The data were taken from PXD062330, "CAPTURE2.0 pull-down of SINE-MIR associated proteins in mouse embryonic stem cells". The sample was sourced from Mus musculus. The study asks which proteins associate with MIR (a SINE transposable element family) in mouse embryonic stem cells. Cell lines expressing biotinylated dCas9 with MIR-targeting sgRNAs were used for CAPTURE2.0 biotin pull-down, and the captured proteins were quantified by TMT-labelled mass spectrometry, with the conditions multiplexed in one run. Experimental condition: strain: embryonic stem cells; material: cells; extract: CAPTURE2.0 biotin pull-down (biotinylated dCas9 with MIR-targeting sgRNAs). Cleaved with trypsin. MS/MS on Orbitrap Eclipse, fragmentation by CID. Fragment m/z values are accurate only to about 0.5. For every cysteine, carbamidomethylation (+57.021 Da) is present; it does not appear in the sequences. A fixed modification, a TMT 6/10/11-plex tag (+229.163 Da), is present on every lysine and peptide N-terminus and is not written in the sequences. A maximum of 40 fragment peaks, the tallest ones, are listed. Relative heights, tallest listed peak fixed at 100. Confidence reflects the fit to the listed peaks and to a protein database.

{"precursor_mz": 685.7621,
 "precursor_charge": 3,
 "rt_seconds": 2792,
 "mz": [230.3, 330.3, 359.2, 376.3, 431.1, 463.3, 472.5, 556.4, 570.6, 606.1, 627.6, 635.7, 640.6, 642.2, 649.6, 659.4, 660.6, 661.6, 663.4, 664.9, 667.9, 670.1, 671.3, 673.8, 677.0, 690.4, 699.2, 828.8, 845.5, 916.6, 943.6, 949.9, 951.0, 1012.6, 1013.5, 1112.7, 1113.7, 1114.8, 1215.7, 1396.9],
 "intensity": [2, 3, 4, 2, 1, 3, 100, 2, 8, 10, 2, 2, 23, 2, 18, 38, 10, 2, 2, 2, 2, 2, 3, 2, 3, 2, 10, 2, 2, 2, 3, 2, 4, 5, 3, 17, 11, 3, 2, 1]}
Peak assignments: 376.3 y1 +K, 463.3 y2 +S, 659.4 y4 +PV, 845.5 y6 +SV, 916.6 y7 +A, 1112.7 y9 +PV, 671.3 y11²⁺ +ID, 943.6 b4, 472.5 b4²⁺, 570.6 b6²⁺ +PV, 606.1 b7²⁺ +A, 649.6 b8²⁺ +S, 1396.9 b9 +V, 699.2 b9²⁺, 359.2 y1-NH3, 640.6 b8-H2O²⁺, 1012.6 a5, 660.6 y4 13C, 1113.7 y9 13C
Best hit: QKIDPVASVPVSK (prob. 99%)
PTMs: only the fixed ones
Chemical formula: C85[13C]12H166N19[15N]3O25
Calculated monoisotopic mass: 2054.2708 Da
Error: -3.1 ppm
Share of listed intensity explained: 85%
Backbone bonds with an ion: 8 of 12
From protein: Proliferation marker protein Ki-67 (Mki67, E9PVX6)
Protein positions: 2712-2724
Organism: Mus musculus